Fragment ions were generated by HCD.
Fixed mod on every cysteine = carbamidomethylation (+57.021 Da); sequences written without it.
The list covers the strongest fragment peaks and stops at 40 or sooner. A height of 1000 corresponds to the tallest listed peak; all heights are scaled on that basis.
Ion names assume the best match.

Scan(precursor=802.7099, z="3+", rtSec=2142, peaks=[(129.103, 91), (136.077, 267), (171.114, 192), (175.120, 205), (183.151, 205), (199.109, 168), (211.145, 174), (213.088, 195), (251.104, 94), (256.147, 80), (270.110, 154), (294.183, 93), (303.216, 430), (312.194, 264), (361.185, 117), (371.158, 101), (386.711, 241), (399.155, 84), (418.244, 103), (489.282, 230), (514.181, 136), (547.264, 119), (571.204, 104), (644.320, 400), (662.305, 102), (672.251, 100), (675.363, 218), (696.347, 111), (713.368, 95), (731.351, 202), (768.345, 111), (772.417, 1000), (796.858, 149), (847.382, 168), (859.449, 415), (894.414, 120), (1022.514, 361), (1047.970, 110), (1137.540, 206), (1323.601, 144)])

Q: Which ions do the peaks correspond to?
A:
303.216: y2
418.244: y3
489.282: y4
675.363: y5
772.417: y6
386.711: y6(2+)
859.449: y7
1022.514: y8
1137.540: y9
1323.601: y11
662.305: y11(2+)
768.345: y13(2+)
796.858: y14(2+)
847.382: y15(2+)
1047.970: y19(2+)
199.109: b2
312.194: b3
713.368: b7
129.103: y1-18
294.183: b3-18
696.347: b7-17
171.114: a2
183.151: PI-28 internal
211.145: PI internal
213.088: PD internal
251.104: YS internal
270.110: GPD internal
371.158: TGPD internal
399.155: PDGE internal
514.181: PDGED internal
136.077: immonium Y

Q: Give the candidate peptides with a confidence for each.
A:
1. TPIMNGVTGPDGEDYSPWADRK	99%

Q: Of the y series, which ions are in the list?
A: y2, y3, y4, y5, y6, y7, y8, y9, y11, y13, y14, y15 and y19.